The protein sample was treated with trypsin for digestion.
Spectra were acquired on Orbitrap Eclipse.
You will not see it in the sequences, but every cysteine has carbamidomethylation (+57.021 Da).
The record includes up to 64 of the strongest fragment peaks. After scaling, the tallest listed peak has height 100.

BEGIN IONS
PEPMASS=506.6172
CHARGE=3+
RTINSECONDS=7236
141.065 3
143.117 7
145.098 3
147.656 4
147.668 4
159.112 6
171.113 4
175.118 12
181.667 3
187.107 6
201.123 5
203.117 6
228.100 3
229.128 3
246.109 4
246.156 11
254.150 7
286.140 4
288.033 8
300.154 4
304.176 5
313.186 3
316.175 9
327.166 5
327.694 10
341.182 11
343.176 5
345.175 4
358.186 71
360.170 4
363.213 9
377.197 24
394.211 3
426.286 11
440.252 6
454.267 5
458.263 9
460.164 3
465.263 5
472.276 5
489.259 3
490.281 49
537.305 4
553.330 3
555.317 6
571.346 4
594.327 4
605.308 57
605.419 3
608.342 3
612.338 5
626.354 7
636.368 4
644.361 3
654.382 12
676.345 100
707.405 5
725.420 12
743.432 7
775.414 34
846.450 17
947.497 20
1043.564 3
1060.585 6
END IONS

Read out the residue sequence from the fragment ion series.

The precursor's neutral mass is 1516.830 Da, given m/z 506.6172 and charge 3+.

y series (read from the C-terminus; start 19.018, water plus a proton):
y1 175.118: +156.100 = R
y2 246.156: +71.038 = A
y3 377.197: +131.041 = M
y4 490.281: +113.084 = L/I
y5 605.308: +115.027 = D
y6 676.345: +71.037 = A
y7 775.414: +99.069 = V
y8 846.450: +71.036 = A
y9 947.497: +101.047 = T
y10 1060.585: +113.088 = L/I
From the final y ion to the full peptide (MH+): 457.25 = a gap, not read here

b ladder from the N-terminus, baseline proton = 1.007:
b2 187.107: +186.100 = a gap that fits S + V (order open)
b4 345.175: +158.068 = a gap that fits A + S, or G + T (order open)
b5 458.263: +113.088 = L/I
b6 571.346: +113.083 = L/I
b8 743.432: +172.086 = a gap that fits A + T (order open)

These singly charged ions give only part of the sequence: [gap 186.100][gap 158.068]LLTAVADLMAR. Each L may be isoleucine.

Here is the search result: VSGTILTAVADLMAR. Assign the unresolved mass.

186.100 Da is VS, whose residues add up to 186.100.
158.068 Da is GT, whose residues add up to 158.069.
Whole peptide: calculated 1516.828 Da, measured 1516.830.

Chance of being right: 99%
Interpreted peaks:
676.345 → y6
605.308 → y5
490.281 → y4
775.414 → y7
377.197 → y3
947.497 → y9
846.450 → y8
725.420 → b8-H2O
654.382 → b7-H2O
175.118 → y1
246.156 → y2
458.263 → b5
143.117 → internal AV-CO
743.432 → b8
440.252 → b5-H2O
159.112 → a2
1060.585 → y10
187.107 → b2
327.166 → b4-H2O
286.140 → internal VAD
171.113 → internal AV
246.109 → internal SGT
300.154 → internal ADL
360.170 → y3-NH3
345.175 → b4
571.346 → b6
1043.564 → y10-NH3
229.128 → y2-NH3
553.330 → b6-H2O
228.100 → internal SGT-H2O